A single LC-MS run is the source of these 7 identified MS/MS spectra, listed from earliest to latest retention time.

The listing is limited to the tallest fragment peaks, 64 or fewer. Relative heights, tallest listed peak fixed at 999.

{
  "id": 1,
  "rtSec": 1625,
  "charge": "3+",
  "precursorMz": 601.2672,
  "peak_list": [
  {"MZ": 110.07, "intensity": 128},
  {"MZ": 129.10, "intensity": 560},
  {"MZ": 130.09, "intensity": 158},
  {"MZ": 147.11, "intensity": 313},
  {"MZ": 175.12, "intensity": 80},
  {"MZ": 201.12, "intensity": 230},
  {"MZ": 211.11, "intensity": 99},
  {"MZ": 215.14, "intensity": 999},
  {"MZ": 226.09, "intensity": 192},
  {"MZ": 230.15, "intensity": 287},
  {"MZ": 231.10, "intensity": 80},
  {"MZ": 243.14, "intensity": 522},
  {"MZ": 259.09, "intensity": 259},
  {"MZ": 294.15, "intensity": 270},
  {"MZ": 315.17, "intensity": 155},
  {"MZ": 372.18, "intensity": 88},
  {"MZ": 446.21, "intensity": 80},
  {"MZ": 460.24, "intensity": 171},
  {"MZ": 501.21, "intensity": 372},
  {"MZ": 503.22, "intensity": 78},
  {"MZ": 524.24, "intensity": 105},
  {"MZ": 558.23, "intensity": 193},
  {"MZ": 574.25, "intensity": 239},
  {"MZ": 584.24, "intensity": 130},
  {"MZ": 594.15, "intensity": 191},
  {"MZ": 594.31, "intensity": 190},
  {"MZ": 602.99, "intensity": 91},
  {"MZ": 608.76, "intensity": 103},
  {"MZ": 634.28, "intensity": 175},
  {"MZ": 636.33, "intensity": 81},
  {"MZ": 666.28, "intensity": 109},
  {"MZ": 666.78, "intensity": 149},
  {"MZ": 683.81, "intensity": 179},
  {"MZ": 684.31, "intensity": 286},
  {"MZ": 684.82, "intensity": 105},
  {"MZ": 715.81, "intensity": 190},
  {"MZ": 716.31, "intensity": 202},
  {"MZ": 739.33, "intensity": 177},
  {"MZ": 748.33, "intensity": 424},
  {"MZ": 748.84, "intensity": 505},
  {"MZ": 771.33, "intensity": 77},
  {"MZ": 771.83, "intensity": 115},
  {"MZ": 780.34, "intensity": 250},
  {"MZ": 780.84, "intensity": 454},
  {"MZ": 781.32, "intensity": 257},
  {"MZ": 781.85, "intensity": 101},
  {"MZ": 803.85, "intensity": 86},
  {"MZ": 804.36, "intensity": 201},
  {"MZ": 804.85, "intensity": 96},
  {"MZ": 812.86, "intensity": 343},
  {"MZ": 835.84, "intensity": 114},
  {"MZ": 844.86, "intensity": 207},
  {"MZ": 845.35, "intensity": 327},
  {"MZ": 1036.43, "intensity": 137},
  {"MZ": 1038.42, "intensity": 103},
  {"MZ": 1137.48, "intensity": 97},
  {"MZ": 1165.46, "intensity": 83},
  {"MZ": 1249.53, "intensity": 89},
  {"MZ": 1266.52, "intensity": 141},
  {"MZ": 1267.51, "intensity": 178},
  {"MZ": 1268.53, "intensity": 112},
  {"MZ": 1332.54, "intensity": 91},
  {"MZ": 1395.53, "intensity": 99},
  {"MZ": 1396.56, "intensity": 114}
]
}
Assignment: IEEVDEERYDTEM(+15.99)K (very high)
Modified residues: oxidation on M13; Error: +4.1 ppm; Observed mass: 1800.780 Da
Fragment annotation: y1-H2O = 129.10, y1-NH3 = 130.09, y1 = 147.11, a2 = 215.14, y2-CH4SO = 230.15, b2 = 243.14, y2 = 294.15, b3 = 372.18, y4-CH4SO = 460.24, y4 = 524.24, y9++ = 608.76, y10-CH4SO++ = 634.28, y10++ = 666.28, y10++ M+1 = 666.78, y11-CH4SO++ = 683.81, y11-CH4SO++ M+1 = 684.31, y11++ = 715.81, y11++ M+1 = 716.31, y12-CH4SO++ = 748.33, y12-CH4SO++ M+1 = 748.84, y12-H2O++ = 771.33, y12-NH3++ = 771.83, y12++ = 780.34, y12++ M+1 = 780.84, y13-CH4SO++ = 812.86, y13-H2O++ = 835.84, y13++ = 844.86

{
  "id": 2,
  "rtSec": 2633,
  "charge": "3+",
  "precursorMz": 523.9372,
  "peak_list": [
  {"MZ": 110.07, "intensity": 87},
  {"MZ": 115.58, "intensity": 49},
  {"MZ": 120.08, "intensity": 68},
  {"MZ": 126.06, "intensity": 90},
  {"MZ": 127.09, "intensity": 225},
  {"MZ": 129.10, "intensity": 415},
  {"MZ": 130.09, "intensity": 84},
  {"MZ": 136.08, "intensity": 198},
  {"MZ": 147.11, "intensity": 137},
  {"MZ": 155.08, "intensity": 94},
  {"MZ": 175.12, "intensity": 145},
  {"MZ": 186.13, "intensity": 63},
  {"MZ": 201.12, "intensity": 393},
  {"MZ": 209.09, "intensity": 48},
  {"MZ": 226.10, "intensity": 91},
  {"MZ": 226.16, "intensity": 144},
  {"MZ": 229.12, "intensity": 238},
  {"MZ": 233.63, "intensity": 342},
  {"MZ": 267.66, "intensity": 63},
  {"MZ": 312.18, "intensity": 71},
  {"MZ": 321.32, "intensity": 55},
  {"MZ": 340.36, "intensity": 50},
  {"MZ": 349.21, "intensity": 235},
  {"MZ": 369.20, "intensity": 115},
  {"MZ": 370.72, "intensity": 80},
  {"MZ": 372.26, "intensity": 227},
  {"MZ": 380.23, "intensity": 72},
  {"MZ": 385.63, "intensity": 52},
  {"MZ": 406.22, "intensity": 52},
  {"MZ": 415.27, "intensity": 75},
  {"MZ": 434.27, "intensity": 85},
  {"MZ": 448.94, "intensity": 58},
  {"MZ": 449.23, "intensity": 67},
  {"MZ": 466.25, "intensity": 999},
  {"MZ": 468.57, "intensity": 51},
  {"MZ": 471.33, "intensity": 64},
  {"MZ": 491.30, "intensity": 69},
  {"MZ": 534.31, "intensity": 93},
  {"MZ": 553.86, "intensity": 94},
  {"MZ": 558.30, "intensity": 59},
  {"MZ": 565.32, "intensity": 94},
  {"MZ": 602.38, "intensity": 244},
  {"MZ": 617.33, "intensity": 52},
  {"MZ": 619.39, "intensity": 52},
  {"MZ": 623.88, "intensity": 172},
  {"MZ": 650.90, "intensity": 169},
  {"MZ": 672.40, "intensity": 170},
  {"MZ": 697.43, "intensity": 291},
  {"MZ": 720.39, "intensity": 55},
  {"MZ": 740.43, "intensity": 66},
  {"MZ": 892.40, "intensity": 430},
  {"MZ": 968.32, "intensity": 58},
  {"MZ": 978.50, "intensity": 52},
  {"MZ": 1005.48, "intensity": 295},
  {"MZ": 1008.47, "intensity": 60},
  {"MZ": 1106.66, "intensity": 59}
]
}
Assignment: WFRGSEELVPGHR (very high)
Modified residues: none; Error: +3.2 ppm; Observed mass: 1568.790 Da
Fragment annotation: Imm-H = 110.07, Imm-F = 120.08, y1 = 175.12, y4++ = 233.63, y2 = 312.18, y3 = 369.20, y4 = 466.25, y5 = 565.32, b7 = 892.40, b8 = 1005.48

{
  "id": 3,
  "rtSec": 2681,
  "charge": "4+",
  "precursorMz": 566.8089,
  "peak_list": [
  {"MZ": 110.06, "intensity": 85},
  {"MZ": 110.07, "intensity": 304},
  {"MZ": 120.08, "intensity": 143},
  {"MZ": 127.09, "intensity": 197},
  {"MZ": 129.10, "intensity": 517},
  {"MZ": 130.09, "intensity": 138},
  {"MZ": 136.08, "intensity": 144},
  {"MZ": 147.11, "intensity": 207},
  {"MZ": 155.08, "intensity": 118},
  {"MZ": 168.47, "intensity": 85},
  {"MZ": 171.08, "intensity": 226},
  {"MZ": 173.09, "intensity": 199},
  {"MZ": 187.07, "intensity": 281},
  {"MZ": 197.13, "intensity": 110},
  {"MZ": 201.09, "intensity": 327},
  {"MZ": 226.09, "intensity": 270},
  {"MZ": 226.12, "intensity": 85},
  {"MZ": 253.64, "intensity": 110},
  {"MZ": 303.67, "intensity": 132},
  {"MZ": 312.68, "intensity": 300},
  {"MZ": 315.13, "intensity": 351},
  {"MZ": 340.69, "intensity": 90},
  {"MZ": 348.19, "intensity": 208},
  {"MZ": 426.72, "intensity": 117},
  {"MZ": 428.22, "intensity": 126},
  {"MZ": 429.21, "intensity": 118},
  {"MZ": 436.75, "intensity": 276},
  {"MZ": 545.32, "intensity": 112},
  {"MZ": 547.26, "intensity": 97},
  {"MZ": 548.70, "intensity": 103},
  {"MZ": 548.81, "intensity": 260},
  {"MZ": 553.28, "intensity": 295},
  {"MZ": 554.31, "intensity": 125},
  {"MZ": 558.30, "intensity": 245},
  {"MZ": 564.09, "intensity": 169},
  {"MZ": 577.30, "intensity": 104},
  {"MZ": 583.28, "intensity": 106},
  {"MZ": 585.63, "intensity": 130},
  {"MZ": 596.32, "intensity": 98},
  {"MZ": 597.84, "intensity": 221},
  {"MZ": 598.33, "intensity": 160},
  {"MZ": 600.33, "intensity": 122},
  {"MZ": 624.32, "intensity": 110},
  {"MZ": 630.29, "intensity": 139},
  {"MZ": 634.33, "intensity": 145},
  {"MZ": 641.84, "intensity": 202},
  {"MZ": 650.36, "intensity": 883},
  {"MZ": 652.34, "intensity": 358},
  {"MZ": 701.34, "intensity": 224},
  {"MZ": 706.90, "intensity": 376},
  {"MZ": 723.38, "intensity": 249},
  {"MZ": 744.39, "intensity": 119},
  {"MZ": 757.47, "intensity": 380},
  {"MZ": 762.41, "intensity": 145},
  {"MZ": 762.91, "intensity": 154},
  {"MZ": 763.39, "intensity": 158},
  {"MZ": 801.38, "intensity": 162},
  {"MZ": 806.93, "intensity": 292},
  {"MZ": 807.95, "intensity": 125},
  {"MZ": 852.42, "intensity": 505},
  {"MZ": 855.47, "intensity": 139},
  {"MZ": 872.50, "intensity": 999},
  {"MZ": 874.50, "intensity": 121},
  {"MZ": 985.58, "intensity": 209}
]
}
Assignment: KHADTVAELGEQIDNLQRVK (high)
Modified residues: none; Error: +6.4 ppm; Observed mass: 2263.206 Da
Fragment annotation: Imm-H = 110.07, y1-H2O = 129.10, y1-NH3 = 130.09, y1 = 147.11, internal-AE-CO = 173.09, internal-AD = 187.07, internal-AE = 201.09, internal-GEQ = 315.13, b8++ = 426.72, internal-LGEQ = 428.22, y7++ = 436.75, y9-NH3++ = 548.81, b5 = 553.28, b6-H2O = 634.33, y11-NH3++ = 641.84, y11++ = 650.36, b6 = 652.34, y12++ = 706.90, b7 = 723.38, y6 = 757.47, y13-H2O++ = 762.41, y13-NH3++ = 762.91, b8 = 852.42, y7-NH3 = 855.47, y7 = 872.50, y8 = 985.58

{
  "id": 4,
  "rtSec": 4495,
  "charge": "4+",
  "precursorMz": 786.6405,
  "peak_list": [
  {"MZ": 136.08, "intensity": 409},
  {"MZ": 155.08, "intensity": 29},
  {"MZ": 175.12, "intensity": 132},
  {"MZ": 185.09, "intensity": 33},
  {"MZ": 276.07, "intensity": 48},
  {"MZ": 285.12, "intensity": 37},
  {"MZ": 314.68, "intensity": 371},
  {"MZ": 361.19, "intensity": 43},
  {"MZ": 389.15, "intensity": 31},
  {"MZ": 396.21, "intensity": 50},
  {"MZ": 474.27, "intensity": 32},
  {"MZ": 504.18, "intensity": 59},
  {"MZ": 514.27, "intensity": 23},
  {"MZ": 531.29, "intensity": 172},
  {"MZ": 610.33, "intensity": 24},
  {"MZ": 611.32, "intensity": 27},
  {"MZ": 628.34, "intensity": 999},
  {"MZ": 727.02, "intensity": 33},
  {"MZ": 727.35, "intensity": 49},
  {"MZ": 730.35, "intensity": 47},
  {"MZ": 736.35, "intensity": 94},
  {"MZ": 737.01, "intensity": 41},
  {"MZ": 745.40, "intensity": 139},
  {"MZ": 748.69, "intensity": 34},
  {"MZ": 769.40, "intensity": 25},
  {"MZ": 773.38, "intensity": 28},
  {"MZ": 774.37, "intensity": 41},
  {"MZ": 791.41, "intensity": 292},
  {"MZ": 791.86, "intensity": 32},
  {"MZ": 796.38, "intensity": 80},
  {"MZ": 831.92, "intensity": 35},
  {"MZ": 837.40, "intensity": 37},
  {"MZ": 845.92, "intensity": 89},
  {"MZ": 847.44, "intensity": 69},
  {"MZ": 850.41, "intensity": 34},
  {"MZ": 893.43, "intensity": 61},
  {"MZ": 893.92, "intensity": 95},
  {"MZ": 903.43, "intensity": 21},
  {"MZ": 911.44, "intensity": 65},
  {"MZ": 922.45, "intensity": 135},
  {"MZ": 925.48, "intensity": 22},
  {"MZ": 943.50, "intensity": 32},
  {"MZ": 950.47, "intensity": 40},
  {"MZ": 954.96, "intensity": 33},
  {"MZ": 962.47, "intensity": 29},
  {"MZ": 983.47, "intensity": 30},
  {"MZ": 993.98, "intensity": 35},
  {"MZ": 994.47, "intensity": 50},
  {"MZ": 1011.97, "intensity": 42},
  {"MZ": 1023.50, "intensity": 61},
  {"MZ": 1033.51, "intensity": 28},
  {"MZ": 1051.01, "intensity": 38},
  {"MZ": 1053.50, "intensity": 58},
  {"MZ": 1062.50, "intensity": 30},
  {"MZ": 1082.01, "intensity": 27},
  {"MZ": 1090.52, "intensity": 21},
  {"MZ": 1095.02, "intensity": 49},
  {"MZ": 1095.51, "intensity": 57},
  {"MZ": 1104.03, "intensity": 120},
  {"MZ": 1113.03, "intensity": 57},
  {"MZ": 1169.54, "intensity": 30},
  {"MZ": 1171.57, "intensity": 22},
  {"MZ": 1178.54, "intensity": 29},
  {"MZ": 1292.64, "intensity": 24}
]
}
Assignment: NIRVFDPTTNSLSVQWDHADGPVQQYR (high)
Modified residues: none; Error: +3.4 ppm; Observed mass: 3142.533 Da
Fragment annotation: Imm-Y = 136.08, y1 = 175.12, b9-NH3++ = 514.27, y12++ = 736.35, b6 = 745.40, y6-NH3 = 773.38, y13-NH3++ = 791.86, y7 = 847.44, y15++ = 893.43, b8-H2O = 925.48, b8 = 943.50, y8 = 962.47, y9 = 1033.51

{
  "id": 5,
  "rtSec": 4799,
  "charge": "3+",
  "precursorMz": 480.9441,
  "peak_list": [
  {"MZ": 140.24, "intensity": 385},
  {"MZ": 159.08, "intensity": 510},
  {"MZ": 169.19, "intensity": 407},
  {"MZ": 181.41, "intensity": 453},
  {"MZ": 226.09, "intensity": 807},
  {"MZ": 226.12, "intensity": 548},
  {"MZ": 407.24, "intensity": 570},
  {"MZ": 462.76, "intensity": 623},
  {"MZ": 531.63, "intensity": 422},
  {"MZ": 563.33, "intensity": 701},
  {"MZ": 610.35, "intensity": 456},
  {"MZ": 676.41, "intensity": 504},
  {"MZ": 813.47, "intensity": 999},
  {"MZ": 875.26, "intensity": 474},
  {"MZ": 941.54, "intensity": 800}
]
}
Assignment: ADSLIQHIQFLR (high)
Modified residues: none; Error: +15.2 ppm; Observed mass: 1439.810 Da
Fragment annotation: a2 = 159.08, y6++ = 407.24, y7-NH3++ = 462.76, y4 = 563.33, y5 = 676.41, y6 = 813.47, y7 = 941.54

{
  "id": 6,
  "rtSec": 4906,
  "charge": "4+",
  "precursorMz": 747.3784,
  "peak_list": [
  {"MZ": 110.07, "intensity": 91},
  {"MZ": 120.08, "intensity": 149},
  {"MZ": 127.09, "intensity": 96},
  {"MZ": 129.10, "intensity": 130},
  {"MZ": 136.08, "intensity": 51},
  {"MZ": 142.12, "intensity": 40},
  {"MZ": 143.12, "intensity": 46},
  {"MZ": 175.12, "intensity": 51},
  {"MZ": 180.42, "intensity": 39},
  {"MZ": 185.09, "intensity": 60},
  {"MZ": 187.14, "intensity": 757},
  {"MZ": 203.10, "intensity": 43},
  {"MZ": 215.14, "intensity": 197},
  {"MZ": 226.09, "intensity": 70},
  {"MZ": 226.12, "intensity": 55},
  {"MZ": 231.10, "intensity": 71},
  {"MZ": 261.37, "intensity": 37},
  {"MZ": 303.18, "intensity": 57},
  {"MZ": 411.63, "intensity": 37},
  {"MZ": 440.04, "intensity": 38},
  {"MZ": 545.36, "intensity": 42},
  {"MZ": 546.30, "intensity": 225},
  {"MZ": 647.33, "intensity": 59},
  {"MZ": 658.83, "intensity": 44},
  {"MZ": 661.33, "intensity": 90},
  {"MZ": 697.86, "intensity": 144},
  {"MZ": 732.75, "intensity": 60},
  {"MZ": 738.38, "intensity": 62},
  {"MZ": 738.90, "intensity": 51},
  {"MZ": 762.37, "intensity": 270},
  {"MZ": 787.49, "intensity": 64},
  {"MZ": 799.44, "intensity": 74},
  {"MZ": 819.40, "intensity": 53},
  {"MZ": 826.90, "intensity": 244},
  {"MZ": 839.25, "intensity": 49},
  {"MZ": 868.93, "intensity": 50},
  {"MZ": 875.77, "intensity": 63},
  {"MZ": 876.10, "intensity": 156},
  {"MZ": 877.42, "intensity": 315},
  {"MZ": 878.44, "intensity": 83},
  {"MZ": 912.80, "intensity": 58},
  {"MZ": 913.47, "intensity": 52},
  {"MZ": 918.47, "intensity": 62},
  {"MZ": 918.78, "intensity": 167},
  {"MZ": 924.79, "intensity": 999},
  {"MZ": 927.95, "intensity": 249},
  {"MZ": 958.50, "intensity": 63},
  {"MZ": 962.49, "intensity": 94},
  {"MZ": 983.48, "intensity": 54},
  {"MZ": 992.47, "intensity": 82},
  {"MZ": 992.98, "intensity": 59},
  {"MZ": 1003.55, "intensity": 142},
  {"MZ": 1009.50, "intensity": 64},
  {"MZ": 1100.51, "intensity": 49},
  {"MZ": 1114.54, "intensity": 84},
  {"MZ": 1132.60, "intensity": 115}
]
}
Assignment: TLFVRGLSEETTEETLRESFDGSVGAR (very high)
Modified residues: none; Error: +5.5 ppm; Observed mass: 2985.484 Da
Fragment annotation: Imm-F = 120.08, y1 = 175.12, internal-TT-H2O = 185.09, a2 = 187.14, internal-TT = 203.10, b2 = 215.14, internal-ET = 231.10, y3 = 303.18, y6 = 546.30, y12++ = 647.33, y7 = 661.33, y13++ = 697.86, y14++ = 762.37, b7 = 787.49, y15++ = 826.90, y24+++ = 875.77, y24+++ M+1 = 876.10, y16++ = 877.42, y25+++ = 924.79, y17++ = 927.95, y26+++ = 962.49, y18-H2O++ = 983.48, y18++ = 992.47, b9 = 1003.55, y20++ = 1100.51, b10 = 1132.60

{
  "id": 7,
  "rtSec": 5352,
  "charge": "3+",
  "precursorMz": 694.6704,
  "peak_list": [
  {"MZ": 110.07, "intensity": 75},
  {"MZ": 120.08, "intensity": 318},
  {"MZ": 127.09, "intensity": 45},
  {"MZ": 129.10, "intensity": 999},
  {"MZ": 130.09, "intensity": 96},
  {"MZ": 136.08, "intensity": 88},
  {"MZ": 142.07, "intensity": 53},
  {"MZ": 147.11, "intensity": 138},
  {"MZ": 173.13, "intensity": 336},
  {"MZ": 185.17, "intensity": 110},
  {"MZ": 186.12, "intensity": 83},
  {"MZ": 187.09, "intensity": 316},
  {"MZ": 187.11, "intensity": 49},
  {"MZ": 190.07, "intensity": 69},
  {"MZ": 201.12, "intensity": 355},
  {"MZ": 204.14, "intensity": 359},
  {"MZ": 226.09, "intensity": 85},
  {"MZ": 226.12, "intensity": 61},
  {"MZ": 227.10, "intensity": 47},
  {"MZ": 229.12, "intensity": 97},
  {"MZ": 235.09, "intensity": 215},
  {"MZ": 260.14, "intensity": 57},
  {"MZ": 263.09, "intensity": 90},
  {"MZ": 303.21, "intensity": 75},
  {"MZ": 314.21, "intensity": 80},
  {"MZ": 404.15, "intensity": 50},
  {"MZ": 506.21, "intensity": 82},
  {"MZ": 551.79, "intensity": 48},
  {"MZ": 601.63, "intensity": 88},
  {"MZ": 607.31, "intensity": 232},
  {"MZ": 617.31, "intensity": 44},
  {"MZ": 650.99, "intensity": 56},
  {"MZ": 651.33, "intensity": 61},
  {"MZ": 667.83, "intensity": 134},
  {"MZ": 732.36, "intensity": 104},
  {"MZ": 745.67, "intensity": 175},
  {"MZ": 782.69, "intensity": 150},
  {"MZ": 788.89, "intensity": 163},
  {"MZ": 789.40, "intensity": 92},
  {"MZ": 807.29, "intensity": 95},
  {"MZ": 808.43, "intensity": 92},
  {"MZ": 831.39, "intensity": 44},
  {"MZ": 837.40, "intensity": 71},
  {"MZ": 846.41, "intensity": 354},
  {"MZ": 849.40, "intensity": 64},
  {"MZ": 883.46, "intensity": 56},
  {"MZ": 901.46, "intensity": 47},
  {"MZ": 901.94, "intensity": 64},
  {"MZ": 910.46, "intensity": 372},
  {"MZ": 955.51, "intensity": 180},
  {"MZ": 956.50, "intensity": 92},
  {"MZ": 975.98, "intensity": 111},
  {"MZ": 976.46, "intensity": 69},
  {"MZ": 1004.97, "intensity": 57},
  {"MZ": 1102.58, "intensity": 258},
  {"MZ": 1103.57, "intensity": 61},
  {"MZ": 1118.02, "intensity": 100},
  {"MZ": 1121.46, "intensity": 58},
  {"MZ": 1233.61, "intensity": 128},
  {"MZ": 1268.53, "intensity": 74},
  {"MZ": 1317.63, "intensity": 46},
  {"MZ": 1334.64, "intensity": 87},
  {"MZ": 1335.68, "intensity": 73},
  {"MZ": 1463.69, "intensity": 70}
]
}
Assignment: MMKDLETMFFDRSFVGK (very high)
Modified residues: none; Error: +5.3 ppm; Observed mass: 2080.989 Da
Fragment annotation: Imm-F = 120.08, y1-H2O = 129.10, y1-NH3 = 130.09, y1 = 147.11, y2-H2O = 186.12, b3-H2O++ = 187.09, y2-NH3 = 187.11, internal-DL-CO = 201.12, y2 = 204.14, internal-DL = 229.12, a2 = 235.09, internal-MK = 260.14, b2 = 263.09, y3 = 303.21, b4 = 506.21, y9++ = 551.79, y15+++ = 607.31, y10++ = 617.31, y16+++ = 650.99, y11++ = 667.83, y12++ = 732.36, y7 = 808.43, b7-H2O = 831.39, y14-H2O++ = 837.40, y14++ = 846.41, b7 = 849.40, y15-H2O++ = 901.46, y15-NH3++ = 901.94, y15++ = 910.46, y8 = 955.51, y16++ = 975.98, y9 = 1102.58, y10 = 1233.61, y11-NH3 = 1317.63

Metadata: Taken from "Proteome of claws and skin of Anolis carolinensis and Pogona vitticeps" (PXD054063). Species in the dataset: Anolis carolinensis and Pogona vitticeps. The sample: material: back skin. Protein cleavage by trypsin. MS instrument: Orbitrap Exploris 480 | fragmentation: HCD.